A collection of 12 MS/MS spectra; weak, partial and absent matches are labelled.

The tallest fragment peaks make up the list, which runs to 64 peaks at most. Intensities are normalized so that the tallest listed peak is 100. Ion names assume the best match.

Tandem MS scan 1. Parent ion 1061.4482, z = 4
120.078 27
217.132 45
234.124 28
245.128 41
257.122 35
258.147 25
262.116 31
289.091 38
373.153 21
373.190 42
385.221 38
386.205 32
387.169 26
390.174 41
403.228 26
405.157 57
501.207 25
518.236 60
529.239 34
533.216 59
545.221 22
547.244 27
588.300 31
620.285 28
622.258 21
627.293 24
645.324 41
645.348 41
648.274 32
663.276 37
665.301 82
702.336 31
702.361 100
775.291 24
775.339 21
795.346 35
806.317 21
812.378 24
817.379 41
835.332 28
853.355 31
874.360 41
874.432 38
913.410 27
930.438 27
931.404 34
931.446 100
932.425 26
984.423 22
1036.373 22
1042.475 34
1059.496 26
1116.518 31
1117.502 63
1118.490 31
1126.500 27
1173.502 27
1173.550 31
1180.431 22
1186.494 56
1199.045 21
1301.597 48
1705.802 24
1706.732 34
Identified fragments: 403.228 y3 +QQK, 588.300 y5 +GQ, 645.324 y6 +G, 702.361 y7 +G, 930.438 y10 +GGN, 1059.496 y11 +Q[Deamidated], 1116.518 y12 +G, 1173.502 y13 +G, 1301.597 y14 +Q, 853.355 y17++ +PFC[Carbamidomethyl], 1126.500 y22++, 262.116 b2 +NF, 390.174 b3 +Q, 518.236 b4 +Q, 665.301 b5 +F, 812.378 b6 +F, 984.423 b8 +GD, 1186.494 b10 +DS, 258.147 y2-NH3, 385.221 y3-H2O, 386.205 y3-NH3, 913.410 y10-NH3, 1042.475 y11-NH3, 931.404 y19-H2O++, 1117.502 y22-H2O++, 373.153 b3-NH3, 501.207 b4-NH3, 648.274 b5-NH3, 795.346 b6-NH3, 234.124 a2, 217.132 int PF-CO, 245.128 int PF, 373.190 int PFQ, 405.157 int PFC[Carbamidomethyl], 533.216 int PFC[Carbamidomethyl]Q
Peptide: NFQQFFGDDSPFC[Carbamidomethyl]QEGSPFQSSPFC[Carbamidomethyl]QGGQ[Deamidated]GGNGGGQQQK
Estimated probability: 40%
Lower-ranked matches: NFQQFFGDDSPFC[Carbamidomethyl]QEGSPFQSSPFC[Carbamidomethyl]QGGQGGN[Deamidated]GGGQQQK (prob. 35%); NFQQFFGDDSPFC[Carbamidomethyl]QEGSPFQSSPFC[Carbamidomethyl]Q[Deamidated]GGQGGNGGGQQQK (prob. 5%)
The site of the modification is ambiguous.

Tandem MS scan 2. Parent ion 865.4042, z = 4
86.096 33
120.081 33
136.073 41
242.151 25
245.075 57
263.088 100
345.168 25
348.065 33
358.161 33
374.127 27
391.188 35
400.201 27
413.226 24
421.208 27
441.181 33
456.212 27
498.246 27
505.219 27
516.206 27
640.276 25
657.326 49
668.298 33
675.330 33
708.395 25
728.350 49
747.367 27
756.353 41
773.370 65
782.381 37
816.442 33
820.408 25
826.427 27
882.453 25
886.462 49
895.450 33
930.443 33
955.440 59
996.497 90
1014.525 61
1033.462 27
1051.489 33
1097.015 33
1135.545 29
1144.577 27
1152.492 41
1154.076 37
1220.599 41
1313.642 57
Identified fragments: 263.088 y2 +DE, 505.219 y4 +LE, 1152.492 y9, 773.370 b7, 886.462 b8 +L, 1014.525 b9 +Q, 1097.015 b19++, 245.075 y2-H2O, 374.127 y3-H2O, 756.353 b7-NH3, 996.497 b9-H2O, 1144.577 b20-H2O++, 242.151 int AGL, 86.096 immonium L/I, 120.081 immonium F, 136.073 immonium Y
Peptide: KTDLDAELQQQFLEEFEAGLYGYTYLEDE at M+1
Estimated probability: 85%
Residues whose order the peaks leave open: K1-E7, Q10-G19, Y21-Y25, L26-E27, D28-E29

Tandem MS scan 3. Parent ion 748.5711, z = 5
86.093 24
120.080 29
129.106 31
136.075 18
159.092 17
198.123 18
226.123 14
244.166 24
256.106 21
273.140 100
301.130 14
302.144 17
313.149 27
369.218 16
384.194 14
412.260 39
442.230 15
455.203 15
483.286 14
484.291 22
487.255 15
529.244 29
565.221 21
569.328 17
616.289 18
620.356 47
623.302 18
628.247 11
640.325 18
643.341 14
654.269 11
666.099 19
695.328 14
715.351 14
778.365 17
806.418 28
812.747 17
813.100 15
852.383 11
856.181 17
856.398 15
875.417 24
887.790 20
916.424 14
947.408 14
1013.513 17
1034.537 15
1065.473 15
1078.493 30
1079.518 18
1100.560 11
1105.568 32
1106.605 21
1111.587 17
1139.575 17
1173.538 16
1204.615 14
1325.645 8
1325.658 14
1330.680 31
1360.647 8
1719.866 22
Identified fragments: 244.166 y2 +PK, 412.260 y4 +PA, 483.286 y5 +A, 620.356 y6 +H, 806.418 y7 +W, 1034.537 y9 +DL, 1105.568 y10 +A, 1330.680 y24++, 301.130 b2 +NW, 529.244 b4 +ID, 1078.493 b8, 136.075 immonium Y, 159.092 immonium W
Peptide: NWIDKEEYPQSAAIDLRC[Carbamidomethyl]VNMVADLWHAPAPK at M+1
Estimated probability: 85%
Lower-ranked matches: NWIDKEEYPQSAAIDLRC[Carbamidomethyl]VN[Deamidated]MVADLWHAPAPK (prob. 5%)
Deamidation and a 13C precursor both add about 1 Da.
Residues whose order the peaks leave open: N1-W2, I3-D4, K5-Y8, P9-V22, D24-L25, P29-A30, P31-K32

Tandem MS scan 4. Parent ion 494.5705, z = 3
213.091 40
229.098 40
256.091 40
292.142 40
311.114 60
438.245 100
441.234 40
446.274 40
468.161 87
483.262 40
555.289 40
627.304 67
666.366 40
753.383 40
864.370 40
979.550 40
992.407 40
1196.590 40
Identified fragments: 438.245 y3 +PH[Carbamidomethyl]K, 666.366 y5 +LD, 753.383 y6 +S, 441.234 y7++ +Q, 555.289 y9++ +EV, 1196.590 y10 +S, 627.304 y11++ +G, 229.098 b2 +NN, 292.142 int PH[Carbamidomethyl]
Peptide: NNGSEVQSLDPH[Carbamidomethyl]K
Estimated probability: 70%

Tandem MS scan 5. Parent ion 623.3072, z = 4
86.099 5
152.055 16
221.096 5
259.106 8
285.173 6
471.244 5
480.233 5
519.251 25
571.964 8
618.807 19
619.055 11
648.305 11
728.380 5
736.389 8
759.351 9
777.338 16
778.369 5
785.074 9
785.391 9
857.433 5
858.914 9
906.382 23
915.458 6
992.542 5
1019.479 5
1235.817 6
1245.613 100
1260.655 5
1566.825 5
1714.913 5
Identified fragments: none
Peptide: none found

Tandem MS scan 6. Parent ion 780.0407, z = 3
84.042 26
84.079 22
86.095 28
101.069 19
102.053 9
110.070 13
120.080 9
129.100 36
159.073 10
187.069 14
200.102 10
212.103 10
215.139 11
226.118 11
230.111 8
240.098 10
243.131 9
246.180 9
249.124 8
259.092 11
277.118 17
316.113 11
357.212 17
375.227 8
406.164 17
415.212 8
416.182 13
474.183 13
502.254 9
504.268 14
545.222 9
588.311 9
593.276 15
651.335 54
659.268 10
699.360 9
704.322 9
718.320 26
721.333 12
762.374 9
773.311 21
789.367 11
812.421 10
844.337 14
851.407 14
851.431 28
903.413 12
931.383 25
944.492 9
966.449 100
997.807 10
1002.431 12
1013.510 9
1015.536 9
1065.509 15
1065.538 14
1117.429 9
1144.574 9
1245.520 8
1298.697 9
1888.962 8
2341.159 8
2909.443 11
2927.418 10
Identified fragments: none
Peptide: not identified

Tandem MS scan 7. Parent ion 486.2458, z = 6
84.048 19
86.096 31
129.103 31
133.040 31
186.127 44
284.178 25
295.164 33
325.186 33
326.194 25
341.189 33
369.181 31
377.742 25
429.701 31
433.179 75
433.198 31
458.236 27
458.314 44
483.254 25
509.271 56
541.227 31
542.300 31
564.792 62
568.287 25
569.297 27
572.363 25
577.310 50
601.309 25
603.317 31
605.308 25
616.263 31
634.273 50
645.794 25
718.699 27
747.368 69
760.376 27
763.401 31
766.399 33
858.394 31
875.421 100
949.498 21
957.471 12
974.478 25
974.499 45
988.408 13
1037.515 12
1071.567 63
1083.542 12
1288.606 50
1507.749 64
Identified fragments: 284.178 y2 +HK, 634.273 y4 +C[Carbamidomethyl]W[Trp->Kynurenin], 747.368 y5 +I, 875.421 y6 +Q, 974.478 y7 +V, 1071.567 y8 +P, 564.792 y9++ +G, 1288.606 y10 +C[Carbamidomethyl], 433.179 b3 +RM[Oxidation]E, 760.376 b7, 601.309 b11++, 763.401 b14++ +PNL, 509.271 b14+++, 542.300 b15+++ +V, 1083.542 b20++, 129.103 y1-H2O, 858.394 y6-NH3, 429.701 y6-NH3++, 957.471 y7-NH3, 568.287 b6-CH4SO, 1507.749 b14-H2O, 483.254 prec-H2O^6, 325.186 int PNL, 86.096 immonium L/I
Peptide: RM[Oxidation]EAAGKPTDKPNLVC[Carbamidomethyl]GPVQIC[Carbamidomethyl]W[Trp->Kynurenin]HK
Estimated probability: 40%

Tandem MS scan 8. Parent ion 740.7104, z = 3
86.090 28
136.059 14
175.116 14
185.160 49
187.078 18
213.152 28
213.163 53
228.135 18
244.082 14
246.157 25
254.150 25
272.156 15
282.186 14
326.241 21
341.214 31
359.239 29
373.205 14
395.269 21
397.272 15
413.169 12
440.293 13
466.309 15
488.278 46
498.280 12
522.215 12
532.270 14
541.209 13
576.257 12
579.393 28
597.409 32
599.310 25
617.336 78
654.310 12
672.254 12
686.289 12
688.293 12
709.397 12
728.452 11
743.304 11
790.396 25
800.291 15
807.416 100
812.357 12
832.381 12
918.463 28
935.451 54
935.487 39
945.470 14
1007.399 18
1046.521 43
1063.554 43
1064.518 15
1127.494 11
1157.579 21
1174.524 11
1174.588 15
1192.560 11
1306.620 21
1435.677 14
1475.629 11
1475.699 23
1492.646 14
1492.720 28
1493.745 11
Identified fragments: 175.116 y1 +R, 246.157 y2 +A, 359.239 y3 +L, 488.278 y4 +E, 617.336 y5 +E, 935.451 y7 +QW[Trp->Kynurenin], 532.270 y8++ +Q, 1192.560 y9 +E, 1306.620 y10 +N, 1492.646 y12 +GE, 812.357 y13++ +M, 213.163 b2 +VL, 326.241 b3 +I, 597.409 b6 +ASI, 1157.579 b11, 599.310 y5-H2O, 1475.629 y12-NH3, 466.309 b5-H2O, 579.393 b6-H2O
Peptide: VLIASIMGENEQQW[Trp->Kynurenin]EELAR
Estimated probability: 90%
Residues whose order the peaks leave open: V1-L2, A4-I6, G8-E9, Q13-W14

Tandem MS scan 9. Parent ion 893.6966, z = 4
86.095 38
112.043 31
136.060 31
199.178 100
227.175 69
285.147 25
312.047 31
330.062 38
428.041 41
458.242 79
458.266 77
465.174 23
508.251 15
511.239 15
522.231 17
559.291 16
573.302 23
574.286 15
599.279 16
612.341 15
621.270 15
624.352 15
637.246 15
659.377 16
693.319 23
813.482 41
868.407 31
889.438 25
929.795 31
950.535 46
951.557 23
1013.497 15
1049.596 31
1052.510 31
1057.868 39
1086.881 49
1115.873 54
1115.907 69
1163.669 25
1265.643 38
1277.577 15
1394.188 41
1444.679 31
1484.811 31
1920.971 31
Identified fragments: 458.242 y3 +PWR, 950.535 y7, 1049.596 y8 +V, 227.175 b2 +II, 199.178 a2, 86.095 immonium L/I
Peptide: IISSPTWSGLEDEHVSYNAGYTNVHELIPWR at M+1
Estimated probability: 35%
Lower-ranked matches: IISSPTWSGLEDEHVSYNAGYTN[Deamidated]VHELIPWR (prob. 10%); IISSPTWSGLEDEHVSYN[Deamidated]AGYTNVHELIPWR (prob. 10%)

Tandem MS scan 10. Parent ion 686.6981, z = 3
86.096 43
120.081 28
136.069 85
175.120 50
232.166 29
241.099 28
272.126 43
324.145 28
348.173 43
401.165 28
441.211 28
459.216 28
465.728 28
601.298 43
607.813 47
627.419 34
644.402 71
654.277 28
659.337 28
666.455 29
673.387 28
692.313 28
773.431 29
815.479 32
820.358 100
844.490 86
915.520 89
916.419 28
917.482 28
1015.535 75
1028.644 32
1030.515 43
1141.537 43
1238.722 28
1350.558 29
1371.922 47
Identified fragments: 232.166 y2 +GK[Dimethyl], 644.402 y6, 773.431 y7 +E, 844.490 y8 +A, 915.520 y9 +A, 1238.722 y12 +PLL, 692.313 b6, 820.358 b8 +AG, 1030.515 b10 +PL, 272.126 int AAE, 86.096 immonium L/I, 120.081 immonium F
Peptide: [Dimethyl]-FADVAC[Carbamidomethyl]AGPLLAAELDALGK[Dimethyl]
Estimated probability: 40%

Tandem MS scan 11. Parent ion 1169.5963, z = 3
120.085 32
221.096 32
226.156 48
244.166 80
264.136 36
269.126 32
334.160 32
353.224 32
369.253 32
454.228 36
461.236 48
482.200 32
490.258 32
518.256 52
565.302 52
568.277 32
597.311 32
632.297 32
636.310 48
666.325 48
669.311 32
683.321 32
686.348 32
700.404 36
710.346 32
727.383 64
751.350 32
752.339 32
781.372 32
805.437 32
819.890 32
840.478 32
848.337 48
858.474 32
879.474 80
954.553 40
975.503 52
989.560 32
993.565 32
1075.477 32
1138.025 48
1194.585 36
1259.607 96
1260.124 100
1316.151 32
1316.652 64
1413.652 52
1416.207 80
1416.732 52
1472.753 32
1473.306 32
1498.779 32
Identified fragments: 244.166 y2 +PK, 669.311 y5 +YFD, 879.474 y7 +PL, 1259.607 y24++, 1316.151 y25++ +L, 1416.207 y27++ +SI, 1472.753 y28++ +L, 989.560 b10, 226.156 y2-H2O, 819.890 y16-H2O++, 858.474 b9-H2O, 636.310 int PLYFD, 1316.652 y25++ 13C
Peptide: LAGTGYLSILPVDQGVEHSAGASFAAN[Deamidated]PLYFDPK
Estimated probability: 40%
Lower-ranked matches: LAGTGYLSILPVDQ[Deamidated]GVEHSAGASFAANPLYFDPK (prob. 15%)
The site of the modification is ambiguous.

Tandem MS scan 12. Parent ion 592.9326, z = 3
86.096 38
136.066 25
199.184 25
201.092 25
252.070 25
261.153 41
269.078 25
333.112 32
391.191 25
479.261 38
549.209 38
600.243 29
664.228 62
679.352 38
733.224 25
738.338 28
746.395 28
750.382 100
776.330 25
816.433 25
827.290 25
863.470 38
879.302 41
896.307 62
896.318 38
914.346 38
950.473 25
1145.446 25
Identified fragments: 261.153 y2 +NK, 479.261 y4 +AF, 679.352 y6 +EA, 750.382 y7 +A, 863.470 y8 +I, 549.209 b5, 664.228 b6 +D, 827.290 b7 +Y, 391.191 y3-NH3, 896.307 b8-H2O, 86.096 immonium L/I
Peptide: M[Oxidation]NADTDYSIAEAAFNK
Estimated probability: 90%
Specificity: one end was not made by the enzyme
Residues whose order the peaks leave open: M1-T5, E11-A12, A13-F14, N15-K16

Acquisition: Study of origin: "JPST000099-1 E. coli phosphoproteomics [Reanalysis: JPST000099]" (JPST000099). The sample comes from Escherichia coli. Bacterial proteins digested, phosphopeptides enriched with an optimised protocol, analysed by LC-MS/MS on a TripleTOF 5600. Enzymatic digestion was performed using trypsin. Acquisition was done on TripleTOF 5600.